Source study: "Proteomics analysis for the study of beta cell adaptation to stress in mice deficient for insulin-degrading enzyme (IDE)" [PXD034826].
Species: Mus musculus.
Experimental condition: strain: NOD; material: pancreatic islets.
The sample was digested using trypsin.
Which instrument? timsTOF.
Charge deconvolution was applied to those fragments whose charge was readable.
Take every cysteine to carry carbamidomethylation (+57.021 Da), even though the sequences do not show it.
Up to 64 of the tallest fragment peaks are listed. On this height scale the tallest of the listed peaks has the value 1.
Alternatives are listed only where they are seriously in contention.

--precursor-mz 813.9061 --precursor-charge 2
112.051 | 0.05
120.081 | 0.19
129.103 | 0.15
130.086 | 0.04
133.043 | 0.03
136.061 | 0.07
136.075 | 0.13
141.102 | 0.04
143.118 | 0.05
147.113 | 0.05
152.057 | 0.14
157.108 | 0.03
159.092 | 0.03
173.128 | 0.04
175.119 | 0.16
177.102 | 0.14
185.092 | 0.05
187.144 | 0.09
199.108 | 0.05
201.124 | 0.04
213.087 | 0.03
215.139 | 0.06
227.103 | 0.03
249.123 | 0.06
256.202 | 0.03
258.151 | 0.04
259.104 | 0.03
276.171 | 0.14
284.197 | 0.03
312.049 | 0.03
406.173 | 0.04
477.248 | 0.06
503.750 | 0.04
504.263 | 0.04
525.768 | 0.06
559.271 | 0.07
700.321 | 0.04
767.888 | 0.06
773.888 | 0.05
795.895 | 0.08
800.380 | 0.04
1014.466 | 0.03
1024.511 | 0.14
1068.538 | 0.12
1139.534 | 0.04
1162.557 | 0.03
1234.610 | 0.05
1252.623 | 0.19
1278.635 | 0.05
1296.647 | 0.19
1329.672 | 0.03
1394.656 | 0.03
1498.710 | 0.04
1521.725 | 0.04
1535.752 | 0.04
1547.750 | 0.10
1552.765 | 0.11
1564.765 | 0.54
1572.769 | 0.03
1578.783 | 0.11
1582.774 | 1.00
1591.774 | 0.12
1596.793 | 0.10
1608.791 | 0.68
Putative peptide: KSDIDEIVLVGGSTR and a calcium ion in place of two protons (+37.947 Da), position not fixed by the fragments
Certainty: possible
Interpreted peaks: 157.108 is y1-H2O | 175.119 is y1 | 199.108 is b2-NH3 | 276.171 is y2 | 477.248 is y5 | 525.768 is y10-H2O++ | 559.271 is b5 | 1068.538 is y10 | 1278.635 is y12-H2O | 1296.647 is y12 | 1394.656 is y13-NH3 | 1498.710 is y14